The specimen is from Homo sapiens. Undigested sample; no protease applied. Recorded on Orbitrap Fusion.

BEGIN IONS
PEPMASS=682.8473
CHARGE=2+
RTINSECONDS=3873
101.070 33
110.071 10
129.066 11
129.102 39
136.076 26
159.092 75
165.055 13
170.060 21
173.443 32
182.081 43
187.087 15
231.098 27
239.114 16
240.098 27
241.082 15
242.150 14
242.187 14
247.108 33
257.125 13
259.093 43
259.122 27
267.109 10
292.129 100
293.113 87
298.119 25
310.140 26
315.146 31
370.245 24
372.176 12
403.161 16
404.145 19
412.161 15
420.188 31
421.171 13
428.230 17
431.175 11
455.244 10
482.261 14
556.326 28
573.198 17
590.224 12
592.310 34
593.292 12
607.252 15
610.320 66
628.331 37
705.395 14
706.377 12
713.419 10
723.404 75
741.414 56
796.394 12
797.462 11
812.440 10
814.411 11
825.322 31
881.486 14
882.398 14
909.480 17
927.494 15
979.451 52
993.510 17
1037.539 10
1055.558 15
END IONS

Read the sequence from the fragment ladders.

With a charge of 2+, the precursor at m/z 682.8473 amounts to 1363.680 Da as a neutral molecule.

Reading the y ions from the C-terminus, with water plus a proton (19.018) as the start:
y1 182.081: +163.063 = Y
y2 310.140: +128.059 = Q
y ion 993.510: +683.370 = a gap (residues unknown)
Beyond the last y ion, up to the whole peptide (MH+): 371.18 = a gap (residues unknown)

b series, N-terminal end first, starting from the mass of a proton (1.007):
b2 259.093: +258.086 = perhaps E + E
b3 372.176: +113.083 = L/I
b5 628.331: +256.155 = a gap (could be K + Q, in either order)
b6 741.414: +113.083 = L/I
b7 927.494: +186.080 = W
b8 1055.558: +128.064 = Q
Delta (MH+ - H2O - last b): 291.12 = a gap (could be Q + Y, in either order)

These singly charged ions give only part of the sequence: <258.086>L<256.155>LWQQY. Read L as L or I.

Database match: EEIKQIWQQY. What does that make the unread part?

EE weighs 258.085, for the gap of 258.086.
KQ weighs 256.154, for the gap of 256.155.
Calculated mass 1363.677 Da; observed 1363.680 Da.

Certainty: high, 99%
What each peak is:
101.070,immonium Q
136.076,immonium Y
159.092,immonium W
182.081,y1
231.098,a2
241.082,b2-H2O
242.150,internal QI
242.187,internal IK
257.125,internal QQ
259.093,b2
292.129,y2-H2O
293.113,y2-NH3
310.140,y2
315.146,internal WQ
370.245,internal IKQ
372.176,b3
420.188,y3-H2O
421.171,y3-NH3
428.230,internal QIW
455.244,b7-H2O^2
482.261,b4-H2O
556.326,internal KQIW
592.310,b9^2
607.252,y4-NH3
610.320,b5-H2O
628.331,b5
713.419,a6
723.404,b6-H2O
741.414,b6
909.480,b7-H2O
927.494,b7
993.510,y7
1037.539,b8-H2O
1055.558,b8